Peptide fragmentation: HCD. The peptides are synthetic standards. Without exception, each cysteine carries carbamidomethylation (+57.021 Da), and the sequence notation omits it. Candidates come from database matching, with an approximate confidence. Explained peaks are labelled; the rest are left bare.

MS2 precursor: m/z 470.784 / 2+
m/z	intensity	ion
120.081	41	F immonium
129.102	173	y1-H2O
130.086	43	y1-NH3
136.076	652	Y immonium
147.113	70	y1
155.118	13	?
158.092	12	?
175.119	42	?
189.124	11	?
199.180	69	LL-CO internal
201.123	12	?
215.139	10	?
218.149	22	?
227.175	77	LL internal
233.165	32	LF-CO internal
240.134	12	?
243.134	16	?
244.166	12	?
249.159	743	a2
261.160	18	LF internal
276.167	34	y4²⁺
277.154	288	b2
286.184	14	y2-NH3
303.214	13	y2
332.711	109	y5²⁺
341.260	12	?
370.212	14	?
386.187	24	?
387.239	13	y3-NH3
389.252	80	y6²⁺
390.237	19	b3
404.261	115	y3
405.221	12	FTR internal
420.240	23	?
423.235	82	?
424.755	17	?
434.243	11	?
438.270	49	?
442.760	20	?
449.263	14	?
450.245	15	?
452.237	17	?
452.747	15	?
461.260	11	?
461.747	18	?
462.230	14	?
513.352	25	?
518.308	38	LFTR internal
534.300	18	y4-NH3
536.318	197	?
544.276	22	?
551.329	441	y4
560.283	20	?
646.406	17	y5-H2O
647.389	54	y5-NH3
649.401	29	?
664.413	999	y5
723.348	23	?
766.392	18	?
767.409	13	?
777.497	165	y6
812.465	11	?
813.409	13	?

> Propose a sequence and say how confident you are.
YLLFTRK
Chance of being right: 99%

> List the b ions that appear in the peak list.
b2 and b3.

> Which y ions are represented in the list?
y1, y2, y3, y4, y5 and y6.

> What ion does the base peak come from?
The peak at m/z 664.413 is assigned to y5, which represents the last 5 residues (LFTRK), charge 1+.